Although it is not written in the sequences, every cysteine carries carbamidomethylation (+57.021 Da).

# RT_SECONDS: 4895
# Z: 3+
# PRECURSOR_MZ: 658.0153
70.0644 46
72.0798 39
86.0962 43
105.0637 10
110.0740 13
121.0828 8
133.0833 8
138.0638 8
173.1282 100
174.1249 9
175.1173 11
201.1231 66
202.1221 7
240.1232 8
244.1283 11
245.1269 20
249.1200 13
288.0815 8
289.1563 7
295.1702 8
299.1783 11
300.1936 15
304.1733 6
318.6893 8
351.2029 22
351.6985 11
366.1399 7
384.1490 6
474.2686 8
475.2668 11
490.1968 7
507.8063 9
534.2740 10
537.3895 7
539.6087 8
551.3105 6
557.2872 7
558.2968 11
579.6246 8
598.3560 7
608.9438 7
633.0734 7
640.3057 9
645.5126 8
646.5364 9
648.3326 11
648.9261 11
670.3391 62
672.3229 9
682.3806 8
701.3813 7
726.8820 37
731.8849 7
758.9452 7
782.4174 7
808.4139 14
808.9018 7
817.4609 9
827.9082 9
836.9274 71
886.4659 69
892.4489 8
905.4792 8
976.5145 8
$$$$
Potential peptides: {"SIVGYLPEHAGFPASLTGR": "confident"}
PTMs: none
Elemental formula: C90H138N24O26
Mass error: +1.3 ppm
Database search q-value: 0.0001
Source protein: ABC transporter ATP-binding protein (nosF-1, I3R9L3)
Protein positions: 76-94
Organism: Haloferax mediterranei
Observed mass: 1971.024 Da
Residues the ladder does not order: S1-I2, P7-E8, G11-F12, P13-G18
Fragment annotation: P immonium at 70.0644; V immonium at 72.0798; L/I immonium at 86.0962; H immonium at 110.0740; a2+ at 173.1282; y1+ at 175.1173; b2+ at 201.1231; int FP at 245.1269; b3+ at 300.1936; y7++ at 351.2029; b10++ at 534.2740; y11++ at 557.2872; y13++ at 670.3391; y7+ at 701.3813; y14++ at 726.8820; y15++ at 808.4139; y16-H2O++ at 827.9082; y16++ at 836.9274; y17++ at 886.4659; y9+ at 905.4792; y10+ at 976.5145

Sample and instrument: Sample from Haloferax mediterranei ATCC 33500. Membrane pellet solubilised with Triton X-100, enriched by DEAE-Sepharose then Q-Sepharose; TCA precipitation, reduction, alkylation, trypsin in-solution digestion, C18 desalting; Agilent 1290 LC with AdvanceBio peptide mapping column, 6550 QTOF, positive ESI, Auto MS/MS top 20. Experimental condition: strain: R-4 (ATCC 33500); material: membrane fraction (detergent micelles); genotype: wild type; treatment: anaerobic with 50 mM nitrate (denitrifying); time: 6 days anaerobic incubation; medium: 20% salt water with 0.5% yeast extract; extract: Triton X-100 solubilised membrane proteins; method: reversed-phase peptide LC, positive ESI QTOF, Auto MS/MS. Digested with trypsin. Fragmentation | CID.